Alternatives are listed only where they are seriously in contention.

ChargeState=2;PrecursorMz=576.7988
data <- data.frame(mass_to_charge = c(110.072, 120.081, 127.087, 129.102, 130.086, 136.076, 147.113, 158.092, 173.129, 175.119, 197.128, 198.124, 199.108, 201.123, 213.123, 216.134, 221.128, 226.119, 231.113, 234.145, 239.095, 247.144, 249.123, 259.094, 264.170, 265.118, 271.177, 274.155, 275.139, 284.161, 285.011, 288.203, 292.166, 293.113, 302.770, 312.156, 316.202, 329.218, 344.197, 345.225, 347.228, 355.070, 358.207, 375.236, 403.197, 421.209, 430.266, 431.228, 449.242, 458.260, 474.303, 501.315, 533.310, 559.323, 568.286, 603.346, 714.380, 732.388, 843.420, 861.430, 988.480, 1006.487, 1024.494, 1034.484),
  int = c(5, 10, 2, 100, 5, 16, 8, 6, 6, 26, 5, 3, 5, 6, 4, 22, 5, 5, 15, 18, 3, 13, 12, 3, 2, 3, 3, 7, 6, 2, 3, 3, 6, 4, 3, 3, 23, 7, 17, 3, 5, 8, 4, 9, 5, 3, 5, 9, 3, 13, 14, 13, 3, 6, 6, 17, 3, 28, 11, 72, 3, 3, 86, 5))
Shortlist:
1. KYEEEVSLR (near certain)
Molecular formula: C50H81N13O18
Monoisotopic mass: 1151.5823 Da
Precursor error: +0.7 ppm
Explained intensity: 49%
Observed mass: 1151.583 Da
Assignments: 175.12 = y1; 288.20 = y2; 375.24 = y3; 474.30 = y4; 603.35 = y5; 732.39 = y6; 861.43 = y7; 1024.49 = y8; 292.17 = b2; 421.21 = b3; 158.09 = y1-NH3; 271.18 = y2-NH3; 358.21 = y3-NH3; 714.38 = y6-H2O; 843.42 = y7-H2O; 1006.49 = y8-H2O; 274.16 = b2-H2O; 275.14 = b2-NH3; 403.20 = b3-H2O; 264.17 = a2; 568.29 = precursor-NH3 2+; 173.13 = int(SL-CO); 201.12 = int(SL); 259.09 = int(EE); 265.12 = int(YE-CO); 293.11 = int(YE); 136.08 = immonium Y

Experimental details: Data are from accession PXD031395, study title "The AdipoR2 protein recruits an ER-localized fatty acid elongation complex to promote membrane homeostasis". Species listed for the study: Caenorhabditis elegans and Homo sapiens. Anti-HA immunoprecipitation, glycine elution; FASP (worms) or S-Trap (HEK293) trypsin digestion, C18 desalting; nanoLC C18 reversed-phase, data-dependent acquisition on Q Exactive HF (HCD) or Orbitrap Fusion (CID, ion trap); Proteome Discoverer/Mascot search. The proteins had been digested by trypsin. The peptide ions were fragmented by HCD.